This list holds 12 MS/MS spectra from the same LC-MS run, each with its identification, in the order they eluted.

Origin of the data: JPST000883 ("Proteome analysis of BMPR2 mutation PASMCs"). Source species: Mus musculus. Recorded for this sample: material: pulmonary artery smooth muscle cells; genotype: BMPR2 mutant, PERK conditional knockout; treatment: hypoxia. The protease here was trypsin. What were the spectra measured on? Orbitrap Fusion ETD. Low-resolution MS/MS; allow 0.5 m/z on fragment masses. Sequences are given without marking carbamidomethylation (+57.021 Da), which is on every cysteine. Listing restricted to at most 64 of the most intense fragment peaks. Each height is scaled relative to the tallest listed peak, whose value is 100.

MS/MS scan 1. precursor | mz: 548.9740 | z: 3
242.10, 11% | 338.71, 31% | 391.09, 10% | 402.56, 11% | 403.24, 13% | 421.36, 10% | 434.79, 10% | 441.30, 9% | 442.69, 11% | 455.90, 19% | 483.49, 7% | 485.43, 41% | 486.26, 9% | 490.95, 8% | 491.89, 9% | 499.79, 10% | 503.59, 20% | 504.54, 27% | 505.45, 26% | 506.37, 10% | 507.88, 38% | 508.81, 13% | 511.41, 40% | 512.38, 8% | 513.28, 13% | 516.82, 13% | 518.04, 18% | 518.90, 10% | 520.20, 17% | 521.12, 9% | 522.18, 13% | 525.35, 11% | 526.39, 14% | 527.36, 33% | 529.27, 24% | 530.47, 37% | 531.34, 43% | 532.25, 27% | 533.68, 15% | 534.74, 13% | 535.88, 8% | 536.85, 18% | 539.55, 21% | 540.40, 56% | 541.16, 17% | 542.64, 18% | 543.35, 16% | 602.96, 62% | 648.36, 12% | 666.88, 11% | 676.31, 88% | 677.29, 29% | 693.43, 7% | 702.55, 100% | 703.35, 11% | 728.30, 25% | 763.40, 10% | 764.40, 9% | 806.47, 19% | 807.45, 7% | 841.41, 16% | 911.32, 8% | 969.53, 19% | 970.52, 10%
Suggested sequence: IKAKPTSDKPGSPYR
Estimated confidence: 0.99
Also possible: none
Peaks accounted for: b2 = 242.10, y6²⁺ = 338.71, b8²⁺ = 421.36, b4 = 441.30, b9²⁺ = 485.43, y14³⁺ = 511.41, y4 = 522.18, y11²⁺ = 602.96, y12²⁺ = 666.88, y6 = 676.31, y6 isotope = 677.29, y13-H2O²⁺ = 693.43, y13²⁺ = 702.55, b8 = 841.41, b9 = 969.53, b9 isotope = 970.52

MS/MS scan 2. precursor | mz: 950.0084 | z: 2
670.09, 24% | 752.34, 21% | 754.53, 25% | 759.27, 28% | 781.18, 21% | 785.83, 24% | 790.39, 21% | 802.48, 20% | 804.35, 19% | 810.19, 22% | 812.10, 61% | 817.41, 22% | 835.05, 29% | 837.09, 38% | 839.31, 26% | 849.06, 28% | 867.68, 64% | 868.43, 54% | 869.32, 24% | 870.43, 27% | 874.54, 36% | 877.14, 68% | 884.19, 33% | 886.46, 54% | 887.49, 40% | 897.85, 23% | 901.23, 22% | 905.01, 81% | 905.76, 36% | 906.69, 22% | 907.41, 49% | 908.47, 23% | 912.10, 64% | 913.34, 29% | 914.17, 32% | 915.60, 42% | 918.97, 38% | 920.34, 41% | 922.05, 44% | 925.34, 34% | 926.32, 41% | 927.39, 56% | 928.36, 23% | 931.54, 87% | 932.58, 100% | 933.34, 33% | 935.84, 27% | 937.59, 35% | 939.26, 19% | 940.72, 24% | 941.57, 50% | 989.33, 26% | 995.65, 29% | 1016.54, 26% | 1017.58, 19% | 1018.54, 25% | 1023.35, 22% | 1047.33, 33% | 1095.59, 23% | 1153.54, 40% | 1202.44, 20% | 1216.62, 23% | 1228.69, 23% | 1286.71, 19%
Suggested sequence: LRENVFQEHQTLKEK
Estimated confidence: 0.90
Also possible: none
Peaks accounted for: b6 = 759.27, b7-NH3 = 870.43, b8 = 1016.54, b8 isotope = 1017.58, b9 = 1153.54

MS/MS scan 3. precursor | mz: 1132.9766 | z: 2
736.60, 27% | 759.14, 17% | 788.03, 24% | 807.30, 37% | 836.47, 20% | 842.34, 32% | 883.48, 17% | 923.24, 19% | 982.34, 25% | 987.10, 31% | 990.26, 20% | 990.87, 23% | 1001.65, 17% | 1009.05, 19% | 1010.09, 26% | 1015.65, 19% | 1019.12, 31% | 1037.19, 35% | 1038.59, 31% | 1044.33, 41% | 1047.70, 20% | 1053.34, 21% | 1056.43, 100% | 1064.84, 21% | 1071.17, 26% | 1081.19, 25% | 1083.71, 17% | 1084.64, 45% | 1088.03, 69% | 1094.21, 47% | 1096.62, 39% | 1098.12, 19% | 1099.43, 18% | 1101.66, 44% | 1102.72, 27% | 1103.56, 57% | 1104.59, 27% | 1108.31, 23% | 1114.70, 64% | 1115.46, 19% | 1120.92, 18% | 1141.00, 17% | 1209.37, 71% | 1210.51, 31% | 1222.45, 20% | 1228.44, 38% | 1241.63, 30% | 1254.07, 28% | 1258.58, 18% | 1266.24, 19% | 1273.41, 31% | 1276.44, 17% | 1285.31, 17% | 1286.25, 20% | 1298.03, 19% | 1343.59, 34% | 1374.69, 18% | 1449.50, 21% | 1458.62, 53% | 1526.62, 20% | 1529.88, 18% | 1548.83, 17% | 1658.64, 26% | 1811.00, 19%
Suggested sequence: LERENAEVDGDDDAEEMEAK
Estimated confidence: 0.90
Also possible: none
Peaks accounted for: y7 = 807.30, b7 = 842.34, y9 = 1037.19, b9 = 1056.43, y11 = 1209.37, y11 isotope = 1210.51, b11 = 1228.44, b12 = 1343.59, b13 = 1458.62, b15 = 1658.64

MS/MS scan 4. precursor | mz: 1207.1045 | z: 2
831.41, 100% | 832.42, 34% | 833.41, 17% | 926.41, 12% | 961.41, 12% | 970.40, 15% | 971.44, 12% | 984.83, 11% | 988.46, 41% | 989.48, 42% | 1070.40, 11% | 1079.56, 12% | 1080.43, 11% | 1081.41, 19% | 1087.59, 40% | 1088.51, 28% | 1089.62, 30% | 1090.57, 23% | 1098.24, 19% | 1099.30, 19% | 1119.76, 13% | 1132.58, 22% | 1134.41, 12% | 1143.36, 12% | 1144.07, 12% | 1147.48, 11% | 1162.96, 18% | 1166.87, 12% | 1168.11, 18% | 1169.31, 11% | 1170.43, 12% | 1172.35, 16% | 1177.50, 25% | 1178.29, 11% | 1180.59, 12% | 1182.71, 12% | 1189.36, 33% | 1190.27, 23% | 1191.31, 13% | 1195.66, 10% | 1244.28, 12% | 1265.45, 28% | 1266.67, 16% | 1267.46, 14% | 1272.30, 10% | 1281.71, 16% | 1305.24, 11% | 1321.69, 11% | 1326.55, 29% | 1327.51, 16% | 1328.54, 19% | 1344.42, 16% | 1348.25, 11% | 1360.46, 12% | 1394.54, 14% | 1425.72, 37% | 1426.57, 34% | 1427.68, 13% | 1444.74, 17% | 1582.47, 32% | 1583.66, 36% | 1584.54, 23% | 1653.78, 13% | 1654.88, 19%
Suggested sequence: YAPISGGDHAEIDVPKSQQATTK
Estimated confidence: 0.90
Also possible: none
Peaks accounted for: y9 = 988.46, y10 = 1087.59, y10 isotope = 1088.51, b13 = 1326.55, b13 isotope = 1327.51, b14 = 1425.72, b14 isotope = 1426.57, y13 = 1444.74

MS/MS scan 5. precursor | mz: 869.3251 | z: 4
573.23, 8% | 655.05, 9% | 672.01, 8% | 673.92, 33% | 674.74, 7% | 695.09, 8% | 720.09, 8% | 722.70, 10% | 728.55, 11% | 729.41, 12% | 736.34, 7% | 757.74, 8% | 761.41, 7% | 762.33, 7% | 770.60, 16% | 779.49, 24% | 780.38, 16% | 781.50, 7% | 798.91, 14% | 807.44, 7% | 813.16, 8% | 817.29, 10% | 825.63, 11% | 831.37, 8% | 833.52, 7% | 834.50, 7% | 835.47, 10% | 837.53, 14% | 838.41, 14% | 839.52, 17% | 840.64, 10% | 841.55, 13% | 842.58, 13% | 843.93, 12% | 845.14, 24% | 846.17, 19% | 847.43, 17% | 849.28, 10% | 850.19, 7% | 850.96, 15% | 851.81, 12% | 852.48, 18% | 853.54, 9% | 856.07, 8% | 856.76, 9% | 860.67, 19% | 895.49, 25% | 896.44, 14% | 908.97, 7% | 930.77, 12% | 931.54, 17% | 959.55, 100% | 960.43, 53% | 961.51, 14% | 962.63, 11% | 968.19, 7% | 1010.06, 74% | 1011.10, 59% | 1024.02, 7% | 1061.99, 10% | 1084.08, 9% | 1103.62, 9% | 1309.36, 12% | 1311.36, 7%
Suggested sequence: CLNGQCECDDGFTGADCGDLQCPNGCSGHGR
Estimated confidence: 0.90
Also possible: none
Peaks accounted for: b5 = 573.23, y12²⁺ = 672.01, y19³⁺ = 673.92, y14²⁺ = 757.74, y16²⁺ = 895.49, y17²⁺ = 930.77, y18²⁺ = 959.55, y26³⁺ = 968.19, y19²⁺ = 1010.06, b11 = 1309.36

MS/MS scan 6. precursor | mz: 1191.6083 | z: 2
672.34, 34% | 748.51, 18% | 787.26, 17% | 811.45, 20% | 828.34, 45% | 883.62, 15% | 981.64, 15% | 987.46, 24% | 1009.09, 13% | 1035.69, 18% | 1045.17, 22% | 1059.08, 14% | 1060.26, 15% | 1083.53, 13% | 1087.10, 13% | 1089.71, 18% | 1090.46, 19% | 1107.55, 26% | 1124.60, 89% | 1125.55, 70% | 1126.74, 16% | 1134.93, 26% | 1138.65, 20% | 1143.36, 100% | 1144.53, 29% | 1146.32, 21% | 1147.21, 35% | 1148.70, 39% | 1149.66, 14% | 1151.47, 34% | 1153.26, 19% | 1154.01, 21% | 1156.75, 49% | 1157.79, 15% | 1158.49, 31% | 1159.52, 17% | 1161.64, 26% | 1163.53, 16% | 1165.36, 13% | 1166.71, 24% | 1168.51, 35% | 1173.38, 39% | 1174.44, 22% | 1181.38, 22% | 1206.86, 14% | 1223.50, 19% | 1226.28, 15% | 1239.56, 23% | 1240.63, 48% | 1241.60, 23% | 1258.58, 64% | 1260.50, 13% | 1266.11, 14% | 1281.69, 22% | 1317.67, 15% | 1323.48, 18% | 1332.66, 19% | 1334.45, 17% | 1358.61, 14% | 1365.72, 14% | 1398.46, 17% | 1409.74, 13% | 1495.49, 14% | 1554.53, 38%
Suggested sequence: KIQALQQQADDAEDRAQGLQR
Estimated confidence: 0.90
Also possible: none
Peaks accounted for: y6 = 672.34, y7-NH3 = 811.45, y7 = 828.34, a9 = 981.64, b10-NH3 = 1107.55, b10 = 1124.60, b10 isotope = 1125.55, y10 = 1143.36, y10 isotope = 1144.53, b11 = 1239.56, y11 = 1258.58, b14 = 1554.53

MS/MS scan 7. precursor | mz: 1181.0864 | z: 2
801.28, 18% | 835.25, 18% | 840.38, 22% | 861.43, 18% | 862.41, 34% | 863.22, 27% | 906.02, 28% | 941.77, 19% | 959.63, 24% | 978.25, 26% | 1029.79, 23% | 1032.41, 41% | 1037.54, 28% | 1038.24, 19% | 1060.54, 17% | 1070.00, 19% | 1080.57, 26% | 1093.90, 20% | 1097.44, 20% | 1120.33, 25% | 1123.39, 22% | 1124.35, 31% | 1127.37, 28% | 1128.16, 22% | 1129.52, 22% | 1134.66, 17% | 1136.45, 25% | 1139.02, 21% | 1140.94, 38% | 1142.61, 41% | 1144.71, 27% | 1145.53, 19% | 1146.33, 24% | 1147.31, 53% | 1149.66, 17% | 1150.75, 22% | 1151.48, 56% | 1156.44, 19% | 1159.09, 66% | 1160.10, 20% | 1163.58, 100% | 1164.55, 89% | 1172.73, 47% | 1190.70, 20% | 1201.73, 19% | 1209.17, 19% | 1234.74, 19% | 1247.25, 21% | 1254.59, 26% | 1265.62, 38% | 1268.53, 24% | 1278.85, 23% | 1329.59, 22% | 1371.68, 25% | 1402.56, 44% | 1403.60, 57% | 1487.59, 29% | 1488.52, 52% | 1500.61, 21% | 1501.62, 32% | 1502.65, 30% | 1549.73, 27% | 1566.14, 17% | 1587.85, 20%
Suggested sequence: LGQYRNEVHTMLGQSTEEIR
Estimated confidence: 0.90
Also possible: none
Peaks accounted for: b7 = 861.43, y7 = 862.41, y9 = 1032.41, b9-NH3 = 1080.57, b9 = 1097.44, y10 = 1163.58, y10 isotope = 1164.55, b11 = 1329.59, y13 = 1500.61

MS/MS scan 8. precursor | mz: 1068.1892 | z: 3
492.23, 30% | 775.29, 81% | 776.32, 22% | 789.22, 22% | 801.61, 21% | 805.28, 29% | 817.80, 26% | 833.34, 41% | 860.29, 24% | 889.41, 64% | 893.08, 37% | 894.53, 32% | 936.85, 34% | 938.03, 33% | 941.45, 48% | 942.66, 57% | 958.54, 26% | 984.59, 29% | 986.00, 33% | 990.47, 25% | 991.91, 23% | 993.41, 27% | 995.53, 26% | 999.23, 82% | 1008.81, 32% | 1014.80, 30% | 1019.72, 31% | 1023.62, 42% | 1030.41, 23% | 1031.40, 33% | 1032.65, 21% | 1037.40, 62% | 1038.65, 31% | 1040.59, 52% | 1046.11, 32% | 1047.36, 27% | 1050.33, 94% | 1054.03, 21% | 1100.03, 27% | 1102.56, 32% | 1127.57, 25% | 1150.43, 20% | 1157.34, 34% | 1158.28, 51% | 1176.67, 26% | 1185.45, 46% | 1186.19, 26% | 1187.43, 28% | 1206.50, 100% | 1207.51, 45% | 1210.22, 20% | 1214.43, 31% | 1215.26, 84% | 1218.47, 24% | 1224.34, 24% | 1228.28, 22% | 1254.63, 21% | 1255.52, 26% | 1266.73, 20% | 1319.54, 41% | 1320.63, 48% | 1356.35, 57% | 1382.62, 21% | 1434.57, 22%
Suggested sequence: DSFMSQHPEKPKKDLDIFGLNPADESTR
Estimated confidence: 0.90
Also possible: none
Peaks accounted for: y4 = 492.23, y7 = 775.29, y7 isotope = 776.32, a7 = 805.28, b7 = 833.34, y8 = 889.41, b16²⁺ = 942.66, b17²⁺ = 999.23, y18²⁺ = 1008.81, b20²⁺ = 1157.34, y21-H2O²⁺ = 1176.67, y21²⁺ = 1185.45, b10 = 1187.43, y11 = 1206.50, y11 isotope = 1207.51, b21²⁺ = 1214.43, y12 = 1319.54, b24²⁺ = 1356.35, y13 = 1434.57

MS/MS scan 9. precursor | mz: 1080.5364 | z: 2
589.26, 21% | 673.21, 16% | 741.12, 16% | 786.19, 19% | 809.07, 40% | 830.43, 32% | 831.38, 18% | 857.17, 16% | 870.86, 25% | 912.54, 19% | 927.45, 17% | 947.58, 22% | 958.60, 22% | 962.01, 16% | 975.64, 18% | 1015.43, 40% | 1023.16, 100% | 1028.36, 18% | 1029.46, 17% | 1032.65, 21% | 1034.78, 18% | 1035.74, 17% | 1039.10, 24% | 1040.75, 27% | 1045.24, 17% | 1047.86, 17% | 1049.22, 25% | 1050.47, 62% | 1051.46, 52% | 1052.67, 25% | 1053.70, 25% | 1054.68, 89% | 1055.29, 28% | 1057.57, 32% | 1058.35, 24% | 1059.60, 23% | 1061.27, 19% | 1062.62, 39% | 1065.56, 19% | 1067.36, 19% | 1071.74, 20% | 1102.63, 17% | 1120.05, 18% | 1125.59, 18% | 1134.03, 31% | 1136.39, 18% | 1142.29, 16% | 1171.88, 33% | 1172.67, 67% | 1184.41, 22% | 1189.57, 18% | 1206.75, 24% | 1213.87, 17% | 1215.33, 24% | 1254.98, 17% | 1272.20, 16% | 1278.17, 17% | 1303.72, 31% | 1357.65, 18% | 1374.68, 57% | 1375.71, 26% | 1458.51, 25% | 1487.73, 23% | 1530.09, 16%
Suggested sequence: DELADEIANSSGKGALALEEK
Estimated confidence: 0.99
Also possible: none
Peaks accounted for: y5 = 589.26, b6 = 673.21, b7 = 786.19, y16²⁺ = 809.07, y8 = 830.43, y8 isotope = 831.38, b8 = 857.17, y9 = 958.60, y10 = 1015.43, y20²⁺ = 1023.16, precursor-H2O²⁺ = 1071.74, y11 = 1102.63, b12-H2O = 1184.41, y12 = 1189.57, y13 = 1303.72, y14-NH3 = 1357.65, y14 = 1374.68, y14 isotope = 1375.71, b15 = 1458.51, y15 = 1487.73

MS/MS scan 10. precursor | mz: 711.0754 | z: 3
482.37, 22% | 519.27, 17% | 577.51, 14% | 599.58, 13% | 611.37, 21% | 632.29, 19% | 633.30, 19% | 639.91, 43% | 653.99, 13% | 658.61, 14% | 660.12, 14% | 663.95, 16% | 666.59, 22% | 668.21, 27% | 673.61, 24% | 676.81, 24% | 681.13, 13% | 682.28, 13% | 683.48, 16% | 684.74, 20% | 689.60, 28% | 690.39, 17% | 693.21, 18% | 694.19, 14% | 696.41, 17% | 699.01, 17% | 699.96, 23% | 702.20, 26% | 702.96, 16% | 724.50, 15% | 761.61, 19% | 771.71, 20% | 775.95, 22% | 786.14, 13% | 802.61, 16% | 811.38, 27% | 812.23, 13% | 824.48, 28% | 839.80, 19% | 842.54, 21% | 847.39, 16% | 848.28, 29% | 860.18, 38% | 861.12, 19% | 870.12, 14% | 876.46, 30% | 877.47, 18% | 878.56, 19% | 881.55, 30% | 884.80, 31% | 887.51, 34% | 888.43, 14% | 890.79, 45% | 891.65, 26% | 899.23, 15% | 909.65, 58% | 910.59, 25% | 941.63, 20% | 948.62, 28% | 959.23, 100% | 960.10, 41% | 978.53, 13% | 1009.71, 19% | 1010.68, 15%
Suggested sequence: ITVVDALHEIPLKKGEGAQL
Estimated confidence: 0.90
Also possible: none
Peaks accounted for: y11²⁺ = 577.51, y18³⁺ = 639.91, y15²⁺ = 802.61, y16²⁺ = 860.18, y17²⁺ = 909.65, y18²⁺ = 959.23, b9 = 978.53, y19²⁺ = 1009.71

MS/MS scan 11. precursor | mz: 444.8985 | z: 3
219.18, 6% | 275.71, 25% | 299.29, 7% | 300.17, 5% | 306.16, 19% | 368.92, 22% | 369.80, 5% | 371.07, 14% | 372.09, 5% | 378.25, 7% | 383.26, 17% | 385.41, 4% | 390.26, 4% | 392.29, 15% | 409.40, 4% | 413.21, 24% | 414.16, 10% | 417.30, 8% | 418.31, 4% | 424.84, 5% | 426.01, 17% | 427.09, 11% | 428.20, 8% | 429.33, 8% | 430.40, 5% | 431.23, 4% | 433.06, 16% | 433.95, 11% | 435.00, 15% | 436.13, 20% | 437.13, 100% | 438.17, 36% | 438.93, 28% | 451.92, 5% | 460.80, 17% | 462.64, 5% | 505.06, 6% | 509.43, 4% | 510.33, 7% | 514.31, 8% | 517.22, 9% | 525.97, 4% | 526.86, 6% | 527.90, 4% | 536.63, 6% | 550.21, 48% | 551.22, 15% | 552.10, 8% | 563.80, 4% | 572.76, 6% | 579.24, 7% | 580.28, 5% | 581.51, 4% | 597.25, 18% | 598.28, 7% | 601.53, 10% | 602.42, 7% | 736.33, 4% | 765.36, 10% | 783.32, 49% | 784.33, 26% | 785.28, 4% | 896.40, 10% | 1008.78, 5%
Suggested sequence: LGELPSWIMMR
Estimated confidence: 0.99
Also possible: none
Peaks accounted for: y4²⁺ = 275.71, b6²⁺ = 299.29, y2 = 306.16, y5²⁺ = 368.92, b7-H2O²⁺ = 383.26, b7²⁺ = 392.29, b4 = 413.21, y3 = 437.13, y3 isotope = 438.17, y7²⁺ = 460.80, b5 = 510.33, b9²⁺ = 514.31, y8²⁺ = 517.22, y4 = 550.21, y4 isotope = 551.22, b6-H2O = 579.24, b6 = 597.25, b6 isotope = 598.28, y5 = 736.33, b7-H2O = 765.36, b7 = 783.32, b7 isotope = 784.33, b8 = 896.40

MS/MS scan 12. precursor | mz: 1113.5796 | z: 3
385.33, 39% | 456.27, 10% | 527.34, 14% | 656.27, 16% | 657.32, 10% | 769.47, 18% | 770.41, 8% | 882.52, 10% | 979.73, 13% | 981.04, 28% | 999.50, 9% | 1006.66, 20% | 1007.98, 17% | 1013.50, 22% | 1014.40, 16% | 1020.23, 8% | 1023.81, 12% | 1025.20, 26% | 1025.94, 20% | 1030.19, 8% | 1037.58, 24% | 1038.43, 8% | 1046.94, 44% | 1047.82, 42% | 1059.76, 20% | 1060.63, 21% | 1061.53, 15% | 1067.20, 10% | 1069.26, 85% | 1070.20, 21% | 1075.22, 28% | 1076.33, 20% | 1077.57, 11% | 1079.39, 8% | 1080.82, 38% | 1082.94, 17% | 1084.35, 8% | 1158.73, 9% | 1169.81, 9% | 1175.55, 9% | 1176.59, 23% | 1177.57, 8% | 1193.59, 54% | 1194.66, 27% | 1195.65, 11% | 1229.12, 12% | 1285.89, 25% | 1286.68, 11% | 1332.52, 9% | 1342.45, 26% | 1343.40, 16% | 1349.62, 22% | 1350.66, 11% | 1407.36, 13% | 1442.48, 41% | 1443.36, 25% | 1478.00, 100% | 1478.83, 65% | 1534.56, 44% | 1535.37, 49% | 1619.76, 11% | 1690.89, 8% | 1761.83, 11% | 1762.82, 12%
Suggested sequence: SNLINEYFLVGVTEELEDFIMLLEAALPR
Estimated confidence: 0.90
Also possible: none
Peaks accounted for: y3 or y7²⁺ = 385.33, y4 = 456.27, y5 = 527.34, y6 = 656.27, y7 = 769.47, y7 isotope = 770.41, y8 = 882.52, y9 = 1013.50, y9 isotope = 1014.40, b10-H2O = 1175.55, b10-NH3 = 1176.59, b10-NH3 isotope = 1177.57, b10 = 1193.59, b10 isotope = 1194.66, b21²⁺ = 1229.12, b22²⁺ = 1285.89, b23²⁺ = 1342.45, b12 = 1349.62, b12 isotope = 1350.66, b25²⁺ = 1442.48, b26²⁺ = 1478.00, b27²⁺ = 1534.56